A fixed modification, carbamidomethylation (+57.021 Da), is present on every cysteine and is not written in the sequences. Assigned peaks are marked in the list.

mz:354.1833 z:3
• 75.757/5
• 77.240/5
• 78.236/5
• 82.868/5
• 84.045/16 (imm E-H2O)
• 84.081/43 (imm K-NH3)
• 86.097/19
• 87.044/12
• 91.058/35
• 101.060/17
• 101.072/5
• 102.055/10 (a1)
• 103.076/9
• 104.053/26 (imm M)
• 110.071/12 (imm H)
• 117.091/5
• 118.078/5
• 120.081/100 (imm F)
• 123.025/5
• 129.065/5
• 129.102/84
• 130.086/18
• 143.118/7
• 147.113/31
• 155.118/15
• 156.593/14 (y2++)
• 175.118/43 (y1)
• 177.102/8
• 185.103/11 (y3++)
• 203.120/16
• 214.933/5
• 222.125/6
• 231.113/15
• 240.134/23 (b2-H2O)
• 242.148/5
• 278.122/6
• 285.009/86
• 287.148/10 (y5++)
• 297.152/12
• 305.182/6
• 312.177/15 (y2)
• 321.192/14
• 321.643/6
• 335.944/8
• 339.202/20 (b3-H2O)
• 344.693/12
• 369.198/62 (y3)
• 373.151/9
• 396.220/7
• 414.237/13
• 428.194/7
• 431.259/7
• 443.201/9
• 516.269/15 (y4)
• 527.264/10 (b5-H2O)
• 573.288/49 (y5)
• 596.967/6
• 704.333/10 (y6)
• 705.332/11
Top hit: EKVMGFGHR (confidence 99%)
PTMs: none; Backbone bonds with an ion: 6 of 8; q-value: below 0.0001; From protein: Citrate synthase (BATR1942_12355, A0ABM5LZZ4); Neutral mass: 1059.528 Da

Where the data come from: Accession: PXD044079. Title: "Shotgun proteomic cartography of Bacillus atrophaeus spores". The sample under study is from Bacillus atrophaeus ATCC 9372. Conditions of this sample: strain: ATCC 9372; material: spores; extract: SDS-PAGE single band, trypsin digest. Protease used: trypsin. For these measurements the instrument was Q Exactive HF.